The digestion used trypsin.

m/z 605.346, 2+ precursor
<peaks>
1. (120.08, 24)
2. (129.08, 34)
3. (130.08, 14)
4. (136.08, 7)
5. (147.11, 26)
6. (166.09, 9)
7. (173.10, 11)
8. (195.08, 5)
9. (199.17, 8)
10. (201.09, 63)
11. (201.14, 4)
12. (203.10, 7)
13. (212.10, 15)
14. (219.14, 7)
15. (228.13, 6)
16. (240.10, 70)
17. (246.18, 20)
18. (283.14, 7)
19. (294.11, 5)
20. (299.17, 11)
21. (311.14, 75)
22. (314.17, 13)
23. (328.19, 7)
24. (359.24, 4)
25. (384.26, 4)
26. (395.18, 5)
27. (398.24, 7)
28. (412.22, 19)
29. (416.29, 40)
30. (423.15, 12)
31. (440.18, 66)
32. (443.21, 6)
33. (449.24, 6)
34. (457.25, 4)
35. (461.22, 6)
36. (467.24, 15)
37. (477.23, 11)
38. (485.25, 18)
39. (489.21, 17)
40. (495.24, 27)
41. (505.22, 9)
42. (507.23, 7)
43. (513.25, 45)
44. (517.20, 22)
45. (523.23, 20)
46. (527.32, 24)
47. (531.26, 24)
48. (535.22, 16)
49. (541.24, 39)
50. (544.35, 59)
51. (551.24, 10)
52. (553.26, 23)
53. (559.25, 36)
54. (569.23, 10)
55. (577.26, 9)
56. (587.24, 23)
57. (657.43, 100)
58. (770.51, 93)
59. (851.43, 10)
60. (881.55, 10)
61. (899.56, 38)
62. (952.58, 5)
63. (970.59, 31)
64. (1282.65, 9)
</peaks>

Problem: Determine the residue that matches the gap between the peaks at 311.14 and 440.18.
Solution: Peak-to-peak difference 129.04; matches glutamate (E), residue mass 129.04.

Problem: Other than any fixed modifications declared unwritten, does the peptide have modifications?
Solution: Yes (cyclisation to pyroglutamate on the N-terminus).

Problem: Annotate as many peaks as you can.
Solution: [(147.11, "y(1) +K"), (246.18, "y(2) +V"), (416.29, "y(4) +GL"), (544.35, "y(5) +Q"), (657.43, "y(6) +I"), (770.51, "y(7) +L"), (899.56, "y(8) +E"), (970.59, "y(9) +A"), (240.10, "b(2) +[Gln->pyro-Glu]-QQ"), (311.14, "b(3) +A"), (440.18, "b(4) +E"), (553.26, "b(5) +L"), (851.43, "b(8) +IQG"), (527.32, "y(5)-NH3"), (881.55, "y(8)-H2O"), (952.58, "y(9)-H2O"), (294.11, "b(3)-NH3"), (423.15, "b(4)-NH3"), (212.10, "a(2)"), (283.14, "a(3)"), (201.09, "AE internal"), (299.17, "IQG internal"), (314.17, "AEL internal"), (398.24, "QGLV internal")]

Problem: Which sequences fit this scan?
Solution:
#1 [Gln->pyro-Glu]-QQAELIQGLVK (near certain)

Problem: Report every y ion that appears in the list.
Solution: y1, y2, y4, y5, y6, y7, y8 and y9.